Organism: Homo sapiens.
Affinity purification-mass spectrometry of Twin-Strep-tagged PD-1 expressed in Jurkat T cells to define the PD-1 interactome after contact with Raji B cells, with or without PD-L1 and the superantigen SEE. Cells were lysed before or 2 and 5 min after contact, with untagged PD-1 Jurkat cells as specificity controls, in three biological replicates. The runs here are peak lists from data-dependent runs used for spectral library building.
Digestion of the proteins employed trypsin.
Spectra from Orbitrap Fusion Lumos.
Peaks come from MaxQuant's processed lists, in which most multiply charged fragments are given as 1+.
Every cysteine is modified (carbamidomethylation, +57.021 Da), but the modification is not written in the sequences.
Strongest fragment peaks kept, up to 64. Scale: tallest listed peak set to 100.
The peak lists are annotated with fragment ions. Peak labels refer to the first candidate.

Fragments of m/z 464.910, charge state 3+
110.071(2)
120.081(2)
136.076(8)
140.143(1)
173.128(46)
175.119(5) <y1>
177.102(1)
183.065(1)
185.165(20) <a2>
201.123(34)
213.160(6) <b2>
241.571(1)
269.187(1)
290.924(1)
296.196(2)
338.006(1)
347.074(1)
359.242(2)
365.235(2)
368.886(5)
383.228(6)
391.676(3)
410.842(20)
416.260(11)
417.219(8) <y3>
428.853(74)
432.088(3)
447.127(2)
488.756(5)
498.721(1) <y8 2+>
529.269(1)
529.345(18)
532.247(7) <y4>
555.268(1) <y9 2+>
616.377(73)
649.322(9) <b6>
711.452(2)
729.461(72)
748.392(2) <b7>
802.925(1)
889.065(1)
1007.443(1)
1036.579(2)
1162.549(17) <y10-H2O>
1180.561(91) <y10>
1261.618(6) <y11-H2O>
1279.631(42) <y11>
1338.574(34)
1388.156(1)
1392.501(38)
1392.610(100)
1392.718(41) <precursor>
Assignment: LVAIVDVIDQNR with a calcium ion in place of two protons (+37.947 Da) (unlocalised) 90%
Measured neutral mass: 1391.708 Da